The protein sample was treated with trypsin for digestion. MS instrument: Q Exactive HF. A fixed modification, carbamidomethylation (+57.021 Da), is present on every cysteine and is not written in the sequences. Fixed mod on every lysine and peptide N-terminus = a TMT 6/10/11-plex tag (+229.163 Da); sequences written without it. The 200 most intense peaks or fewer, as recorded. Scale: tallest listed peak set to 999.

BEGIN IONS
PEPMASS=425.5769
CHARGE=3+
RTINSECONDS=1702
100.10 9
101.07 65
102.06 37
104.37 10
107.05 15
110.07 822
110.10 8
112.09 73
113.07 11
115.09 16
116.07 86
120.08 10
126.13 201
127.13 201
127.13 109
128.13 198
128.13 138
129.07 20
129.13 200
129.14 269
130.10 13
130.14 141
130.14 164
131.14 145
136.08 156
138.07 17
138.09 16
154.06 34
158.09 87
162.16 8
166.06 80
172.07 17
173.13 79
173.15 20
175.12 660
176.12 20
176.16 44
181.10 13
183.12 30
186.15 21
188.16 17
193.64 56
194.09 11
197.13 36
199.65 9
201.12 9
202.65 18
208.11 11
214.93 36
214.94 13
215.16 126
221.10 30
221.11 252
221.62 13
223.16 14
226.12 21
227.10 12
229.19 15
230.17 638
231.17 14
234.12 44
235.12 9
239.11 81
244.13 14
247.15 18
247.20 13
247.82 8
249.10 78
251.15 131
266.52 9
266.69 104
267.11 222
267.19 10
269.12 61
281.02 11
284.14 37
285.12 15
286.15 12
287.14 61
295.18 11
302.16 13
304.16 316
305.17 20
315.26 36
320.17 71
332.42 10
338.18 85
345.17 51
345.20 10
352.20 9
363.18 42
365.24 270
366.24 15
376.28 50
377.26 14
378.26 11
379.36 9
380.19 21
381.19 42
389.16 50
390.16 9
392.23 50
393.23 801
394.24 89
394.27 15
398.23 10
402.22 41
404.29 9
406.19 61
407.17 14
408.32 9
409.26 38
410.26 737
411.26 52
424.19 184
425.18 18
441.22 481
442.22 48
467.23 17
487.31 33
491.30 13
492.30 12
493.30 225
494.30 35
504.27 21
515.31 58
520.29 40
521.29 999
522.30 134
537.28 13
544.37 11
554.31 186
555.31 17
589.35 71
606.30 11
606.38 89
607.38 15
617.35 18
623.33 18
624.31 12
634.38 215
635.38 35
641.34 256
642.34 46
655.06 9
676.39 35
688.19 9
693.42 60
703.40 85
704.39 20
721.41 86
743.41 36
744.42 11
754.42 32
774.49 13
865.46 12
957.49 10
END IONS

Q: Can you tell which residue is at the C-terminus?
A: Arginine, i.e. R.

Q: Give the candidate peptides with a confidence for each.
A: YQLSIHER
Certainty: 0.99

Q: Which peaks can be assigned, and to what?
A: 175.12 (y1), 304.16 (y2), 441.22 (y3), 221.11 (y3^2), 554.31 (y4), 641.34 (y5), 754.42 (y6), 393.23 (b1), 521.29 (b2), 634.38 (b3), 721.41 (b4), 158.09 (y1-17), 286.15 (y2-18), 287.14 (y2-17), 537.28 (y4-17), 623.33 (y5-18), 624.31 (y5-17), 865.46 (y7-17), 504.27 (b2-17), 617.35 (b3-17), 703.40 (b4-18), 704.39 (b4-17), 365.24 (a1), 493.30 (a2), 606.38 (a3), 693.42 (a4), 173.13 (LS-28 internal), 201.12 (LS internal), 223.16 (IH-28 internal), 239.11 (HE-28 internal), 249.10 (HE-18 internal), 251.15 (IH internal), 267.11 (HE internal), 320.17 (SIH-18 internal), 338.18 (SIH internal), 380.19 (IHE internal), 467.23 (SIHE internal), 101.07 (immonium Q), 102.06 (immonium E), 110.07 (immonium H), 112.09 (immonium R-17), 136.08 (immonium Y), 230.17 (cleaved tag), 126.13 (tag reporter), 127.13 (tag reporter), 127.13 (tag reporter), 128.13 (tag reporter), 128.13 (tag reporter), 129.13 (tag reporter), 129.14 (tag reporter), 130.14 (tag reporter), 130.14 (tag reporter), 131.14 (tag reporter), 176.12 (y1+i), 221.62 (y3^2+i), 231.17 (cleaved tag+i), 305.17 (y2+i), 366.24 (a1+i), 394.24 (b1+i), 442.22 (y3+i), 494.30 (a2+i), 522.30 (b2+i), 555.31 (y4+i), 607.38 (a3+i), 635.38 (b3+i), 642.34 (y5+i)

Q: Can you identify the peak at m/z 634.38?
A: The ion b3 gives the peak at m/z 634.38; it corresponds to the first 3 residues (YQL), charge 1+.

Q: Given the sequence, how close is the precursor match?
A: The calculated m/z comes out at 425.5733, for an error of +8.4 ppm.